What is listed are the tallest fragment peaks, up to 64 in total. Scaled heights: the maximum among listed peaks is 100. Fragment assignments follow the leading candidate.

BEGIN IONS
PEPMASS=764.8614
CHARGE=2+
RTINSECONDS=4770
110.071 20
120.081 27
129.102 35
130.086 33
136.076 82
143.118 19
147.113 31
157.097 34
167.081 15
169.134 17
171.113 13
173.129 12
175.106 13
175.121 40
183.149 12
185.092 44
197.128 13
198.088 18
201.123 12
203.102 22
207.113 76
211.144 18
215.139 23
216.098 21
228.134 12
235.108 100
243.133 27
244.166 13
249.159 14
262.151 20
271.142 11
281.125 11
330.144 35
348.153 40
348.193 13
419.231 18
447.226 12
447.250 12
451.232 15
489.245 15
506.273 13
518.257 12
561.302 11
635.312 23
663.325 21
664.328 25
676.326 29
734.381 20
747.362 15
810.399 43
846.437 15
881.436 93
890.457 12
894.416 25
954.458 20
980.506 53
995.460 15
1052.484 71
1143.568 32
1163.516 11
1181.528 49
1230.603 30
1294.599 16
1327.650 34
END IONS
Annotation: 175.121 y1 +R | 506.273 y3 +W(diox)L | 734.381 y5 +VE | 995.460 y7 +TC(cam) | 1052.484 y8 +G | 1181.528 y9 +E | 1294.599 y10 +L | 235.108 b2 +AY | 348.193 b3 +L | 635.312 b6 +EGT | 894.416 b8 +C(cam)V | 489.245 y3-NH3 | 1163.516 y9-H2O | 207.113 a2 | 136.076 imm Y
Possible peptides: {"AYLEGTC(cam)VEW(diox)LR": "strong"}
Formula: C67H101N17O22S | Calculated mass: 1527.7028 Da | Mass error: +3.6 ppm | Share of listed intensity explained: 33% | Backbone bonds with an ion: 9 of 11 | Stretches of unproven order: A1-Y2, W10-L11

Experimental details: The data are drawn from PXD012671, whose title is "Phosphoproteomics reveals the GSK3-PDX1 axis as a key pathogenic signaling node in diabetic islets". The study's record names Homo sapiens and Mus musculus. The sample: material: pancreatic islets. Protein digestion was performed with trypsin. Recorded with HCD fragmentation (instrument: Q Exactive).